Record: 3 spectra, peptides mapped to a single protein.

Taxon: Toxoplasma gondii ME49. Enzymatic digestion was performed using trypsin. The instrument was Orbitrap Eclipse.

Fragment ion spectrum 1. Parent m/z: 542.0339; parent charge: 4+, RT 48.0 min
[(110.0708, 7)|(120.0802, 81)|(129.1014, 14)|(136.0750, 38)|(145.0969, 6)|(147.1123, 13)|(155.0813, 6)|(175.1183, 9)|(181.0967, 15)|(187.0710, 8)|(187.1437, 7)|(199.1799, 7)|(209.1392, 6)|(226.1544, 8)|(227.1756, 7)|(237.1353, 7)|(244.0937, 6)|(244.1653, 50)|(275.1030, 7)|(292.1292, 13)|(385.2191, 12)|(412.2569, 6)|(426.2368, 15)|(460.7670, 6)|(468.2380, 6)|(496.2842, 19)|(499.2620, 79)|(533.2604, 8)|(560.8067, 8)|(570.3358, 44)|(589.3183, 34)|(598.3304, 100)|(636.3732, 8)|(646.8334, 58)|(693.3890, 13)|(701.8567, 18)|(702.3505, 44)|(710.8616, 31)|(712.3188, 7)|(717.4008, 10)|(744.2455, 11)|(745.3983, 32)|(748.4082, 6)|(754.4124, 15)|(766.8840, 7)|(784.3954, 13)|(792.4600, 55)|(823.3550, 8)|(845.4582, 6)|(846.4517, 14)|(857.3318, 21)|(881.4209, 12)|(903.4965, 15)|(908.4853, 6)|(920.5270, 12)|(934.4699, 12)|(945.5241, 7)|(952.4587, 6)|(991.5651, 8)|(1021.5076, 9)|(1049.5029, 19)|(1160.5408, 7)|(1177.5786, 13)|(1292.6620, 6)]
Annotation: b5 598.3304, immonium F 120.0802, b4 499.2620, y13++ 646.8334, y2 244.1653, a5 570.3358, y14-NH3++ 702.3505, y12++ 589.3183, b6 745.3983, y14++ 710.8616, y10++ 496.2842, y14-H2O++ 701.8567, y9-NH3 903.4965, y1-H2O 129.1014, y15++ 784.3954, y1 147.1123, y7 693.3890, y9 920.5270, b3 385.2191, a6 717.4008, y10 991.5651, y11++ 560.8067, y2-H2O 226.1544, GE internal 187.0710, y4 412.2569, QD internal 244.0937, y9++ 460.7670, y13 1292.6620
What it could be:
1. RIDNVFQDGEAARPPSPAPK	0.99

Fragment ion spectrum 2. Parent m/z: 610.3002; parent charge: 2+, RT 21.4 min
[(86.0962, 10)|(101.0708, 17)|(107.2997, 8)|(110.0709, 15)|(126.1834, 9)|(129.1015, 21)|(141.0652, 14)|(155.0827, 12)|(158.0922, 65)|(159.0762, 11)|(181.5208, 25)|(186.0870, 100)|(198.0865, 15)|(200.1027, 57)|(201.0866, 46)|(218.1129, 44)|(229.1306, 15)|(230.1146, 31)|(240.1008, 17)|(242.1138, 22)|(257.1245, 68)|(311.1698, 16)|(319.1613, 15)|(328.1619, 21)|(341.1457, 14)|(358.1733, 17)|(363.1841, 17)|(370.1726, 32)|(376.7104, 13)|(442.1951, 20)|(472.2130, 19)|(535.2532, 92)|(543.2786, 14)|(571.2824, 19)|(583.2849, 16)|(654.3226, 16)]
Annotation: b2 186.0870, b3 257.1245, a2 158.0922, y2-H2O 200.1027, y2-NH3 201.0866, y2 218.1129, TQ internal 230.1146, b4 328.1619, b7 571.2824, b6 472.2130, b3-NH3 240.1008, y4-H2O 358.1733, immonium Q 101.0708, b8-H2O 654.3226, a3 229.1306, y3 319.1613, AS-H2O internal 141.0652, AS internal 159.0762
What it could be:
1. NAAASGVTATGTQA	0.99

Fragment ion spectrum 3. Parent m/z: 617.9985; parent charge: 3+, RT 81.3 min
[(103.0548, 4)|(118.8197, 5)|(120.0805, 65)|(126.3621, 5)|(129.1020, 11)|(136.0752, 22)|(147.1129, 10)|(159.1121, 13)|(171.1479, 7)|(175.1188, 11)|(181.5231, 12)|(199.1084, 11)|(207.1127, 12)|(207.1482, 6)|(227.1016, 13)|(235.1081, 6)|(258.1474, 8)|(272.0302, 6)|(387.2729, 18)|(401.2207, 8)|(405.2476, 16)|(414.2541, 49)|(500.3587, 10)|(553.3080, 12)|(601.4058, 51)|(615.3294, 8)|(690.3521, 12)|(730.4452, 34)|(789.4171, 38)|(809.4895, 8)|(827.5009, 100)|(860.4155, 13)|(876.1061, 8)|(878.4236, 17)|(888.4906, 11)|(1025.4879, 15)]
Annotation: y7 827.5009, immonium F 120.0805, y5 601.4058, y7++ 414.2541, y6 730.4452, immonium Y 136.0752, y3 387.2729, b8 878.4236, y7-H2O++ 405.2476, b9 1025.4879, b8-H2O 860.4155, PE internal 227.1016, a2 207.1127, PE-CO internal 199.1084, y1 175.1188, y4 500.3587, y7-H2O 809.4895, b2 235.1081
What it could be:
1. YADKIAESFPETILVR	0.99

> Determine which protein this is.
Uncharacterized protein (TGME49_278720, S8G199).

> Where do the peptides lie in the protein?
YADKIAESFPETILVR (272-287), RIDNVFQDGEAARPPSPAPK (493-512), NAAASGVTATGTQA (642-655).

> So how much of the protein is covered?
50 of 655 amino acid residues (8%).